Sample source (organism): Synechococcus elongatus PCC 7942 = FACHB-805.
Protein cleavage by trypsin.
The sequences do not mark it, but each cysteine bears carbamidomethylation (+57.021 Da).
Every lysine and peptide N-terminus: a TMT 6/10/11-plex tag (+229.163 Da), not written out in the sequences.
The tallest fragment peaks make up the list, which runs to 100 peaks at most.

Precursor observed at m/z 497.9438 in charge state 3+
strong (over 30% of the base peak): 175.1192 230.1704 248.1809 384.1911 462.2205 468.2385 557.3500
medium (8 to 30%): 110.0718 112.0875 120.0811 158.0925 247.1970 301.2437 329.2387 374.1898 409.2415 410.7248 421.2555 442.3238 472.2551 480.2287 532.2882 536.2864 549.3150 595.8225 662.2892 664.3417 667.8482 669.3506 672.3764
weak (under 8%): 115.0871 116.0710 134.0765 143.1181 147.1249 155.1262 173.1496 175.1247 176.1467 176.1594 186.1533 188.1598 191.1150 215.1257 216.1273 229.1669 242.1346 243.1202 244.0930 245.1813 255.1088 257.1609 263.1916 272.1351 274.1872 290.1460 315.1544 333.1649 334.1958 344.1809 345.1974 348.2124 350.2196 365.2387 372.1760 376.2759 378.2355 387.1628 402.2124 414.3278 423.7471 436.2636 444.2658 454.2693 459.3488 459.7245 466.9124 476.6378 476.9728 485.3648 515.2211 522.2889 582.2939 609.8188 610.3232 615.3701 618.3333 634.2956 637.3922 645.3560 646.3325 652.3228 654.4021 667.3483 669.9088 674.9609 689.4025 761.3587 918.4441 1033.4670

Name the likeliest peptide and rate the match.
1. VLDDRDQFVR [99%]

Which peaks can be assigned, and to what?
* 175.1192 = y(1) +R
* 274.1872 = y(2) +V
* 421.2555 = y(3) +F
* 549.3150 = y(4) +Q
* 664.3417 = y(5) +D
* 410.7248 = y(6)++ +R
* 468.2385 = y(7)++ +D
* 582.2939 = y(9)++ +LD
* 329.2387 = b(1) +V
* 442.3238 = b(2) +L
* 557.3500 = b(3) +D
* 672.3764 = b(4) +D
* 472.2551 = b(6)++ +RD
* 536.2864 = b(7)++ +Q
* 609.8188 = b(8)++ +F
* 158.0925 = y(1)-NH3
* 257.1609 = y(2)-NH3
* 532.2882 = y(4)-NH3
* 646.3325 = y(5)-H2O
* 402.2124 = y(6)-NH3++
* 918.4441 = y(7)-NH3
* 459.7245 = y(7)-NH3++
* 1033.4670 = y(8)-NH3
* 301.2437 = a(1)
* 414.3278 = a(2)
* 387.1628 = internal DDR
* 515.2211 = internal DRDQ
* 112.0875 = imm(R-NH3)
* 120.0811 = imm(F)
* 230.1704 = cleaved tag
* 610.3232 = b(8)++ isotope